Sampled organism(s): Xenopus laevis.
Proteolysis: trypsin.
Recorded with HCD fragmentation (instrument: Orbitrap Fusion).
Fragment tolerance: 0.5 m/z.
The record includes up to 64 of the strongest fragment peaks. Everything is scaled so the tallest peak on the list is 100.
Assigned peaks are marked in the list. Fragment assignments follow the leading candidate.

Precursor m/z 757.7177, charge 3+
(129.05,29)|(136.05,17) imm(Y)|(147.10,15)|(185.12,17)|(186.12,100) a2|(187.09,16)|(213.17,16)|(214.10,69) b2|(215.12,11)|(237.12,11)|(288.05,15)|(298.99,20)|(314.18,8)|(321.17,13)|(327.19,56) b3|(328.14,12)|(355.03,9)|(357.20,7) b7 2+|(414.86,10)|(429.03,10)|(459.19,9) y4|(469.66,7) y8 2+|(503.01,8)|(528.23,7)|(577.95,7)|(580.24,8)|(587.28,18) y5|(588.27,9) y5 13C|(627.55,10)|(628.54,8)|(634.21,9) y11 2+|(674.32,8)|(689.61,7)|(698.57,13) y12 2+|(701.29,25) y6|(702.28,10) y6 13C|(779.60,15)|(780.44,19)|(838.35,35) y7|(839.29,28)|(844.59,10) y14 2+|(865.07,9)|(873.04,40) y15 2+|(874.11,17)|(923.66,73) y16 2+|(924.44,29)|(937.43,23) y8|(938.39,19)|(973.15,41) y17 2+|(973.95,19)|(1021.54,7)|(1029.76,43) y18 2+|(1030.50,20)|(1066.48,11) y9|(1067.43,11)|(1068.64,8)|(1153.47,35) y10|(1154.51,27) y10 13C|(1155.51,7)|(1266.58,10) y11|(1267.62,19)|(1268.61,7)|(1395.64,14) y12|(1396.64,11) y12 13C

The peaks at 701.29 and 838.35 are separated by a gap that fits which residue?
The spacing of 137.06 matches histidine (H), whose residue mass is 137.06.

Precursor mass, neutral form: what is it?
2270.131 Da = 3 × (m/z − 1.00728).

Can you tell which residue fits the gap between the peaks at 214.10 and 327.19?
Taking the difference yields 113.09, in agreement with leucine or isoleucine (L/I), residue mass 113.08.

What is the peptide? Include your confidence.
NVLVTGEYELSEVHNQGQVR [99%]

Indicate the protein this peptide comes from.
MGC64308 protein (tmed10.S, Q7SZ16), residues 39 to 58.

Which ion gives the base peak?
The ion at m/z 186.12 is a2, corresponding to the first 2 residues (NV), charge 1+, minus CO.